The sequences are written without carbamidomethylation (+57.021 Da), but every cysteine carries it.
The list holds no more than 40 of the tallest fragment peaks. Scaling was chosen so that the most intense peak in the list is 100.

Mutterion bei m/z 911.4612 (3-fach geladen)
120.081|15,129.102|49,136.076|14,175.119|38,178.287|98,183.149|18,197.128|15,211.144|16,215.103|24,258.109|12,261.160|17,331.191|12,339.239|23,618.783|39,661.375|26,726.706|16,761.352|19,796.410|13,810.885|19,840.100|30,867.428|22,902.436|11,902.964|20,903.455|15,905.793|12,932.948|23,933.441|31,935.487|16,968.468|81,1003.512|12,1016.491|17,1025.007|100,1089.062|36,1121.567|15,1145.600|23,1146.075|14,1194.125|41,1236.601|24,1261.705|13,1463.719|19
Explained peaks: 1025.007 y18^2+, 968.468 y17^2+, 1194.125 y21^2+, 618.783 y10^2+, 175.119 y1, 1089.062 y19^2+, 840.100 y22^3+, 661.375 y6, 215.103 b2, 339.239 internal-PLK, 932.948 y16^2+, 1145.600 y20^2+, 867.428 y15^2+, 761.352 y13^2+, 810.885 y14^2+, 183.149 internal-PL-CO, 1016.491 y18-NH3^2+, 211.144 internal-PL, 136.076 imm(Y), 331.191 y6^2+, 905.793 precursor-NH3^3+
Proposed peptide: VDMPLKLAMIVGIDCYHDTTAGRR (very high)
Elemental formula: C117H194N34O35S3 | Precursor mass error: +0.4 ppm | Explained intensity: 60% | Bonds covered: 13 of 23 | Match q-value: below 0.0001 | Order not fixed by the main ion series: V1-D2, G12-D14, C15-D18, T19-R23

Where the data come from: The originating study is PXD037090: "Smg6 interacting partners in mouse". The sample was taken from Mus musculus. Digested with trypsin. Spectra were acquired by HCD fragmentation; the instrument was LTQ Orbitrap Elite.